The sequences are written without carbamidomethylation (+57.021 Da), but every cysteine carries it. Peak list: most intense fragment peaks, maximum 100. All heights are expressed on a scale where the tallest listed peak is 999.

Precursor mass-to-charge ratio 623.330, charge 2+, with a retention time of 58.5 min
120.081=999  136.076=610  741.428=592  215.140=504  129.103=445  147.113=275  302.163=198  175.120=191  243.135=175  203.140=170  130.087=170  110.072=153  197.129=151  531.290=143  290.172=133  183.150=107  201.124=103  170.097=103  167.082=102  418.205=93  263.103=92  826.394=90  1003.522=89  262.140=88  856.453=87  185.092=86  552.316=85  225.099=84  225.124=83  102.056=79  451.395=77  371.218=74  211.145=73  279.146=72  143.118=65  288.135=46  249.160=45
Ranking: {"ELFDPIIQDR": "very strong"}
Chemical formula: C56H88N14O18 | Calculated monoisotopic mass: 1244.6401 Da | Cleavages seen: 6 of 9 | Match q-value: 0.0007 | Taxon: Equus caballus | Precursor neutral mass: 1244.645 Da | Order taken from the database: E1-L2, P5-I6, Q8-D9
Fragment ions: 102.056 a1, 120.081 imm(F), 175.120 y1, 183.150 internal PI-CO, 211.145 internal PI, 215.140 a2, 225.124 b2-H2O, 243.135 b2, 263.103 internal FD, 371.218 y6²⁺, 418.205 y3, 531.290 y4, 741.428 y6, 856.453 y7, 1003.522 y8

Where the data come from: Sample organism: Equus caballus. Experimental condition: material: synovial fluid; extract: ProteoMiner depleted. Enzyme used for proteolysis: trypsin. The peptides were measured on Q Exactive.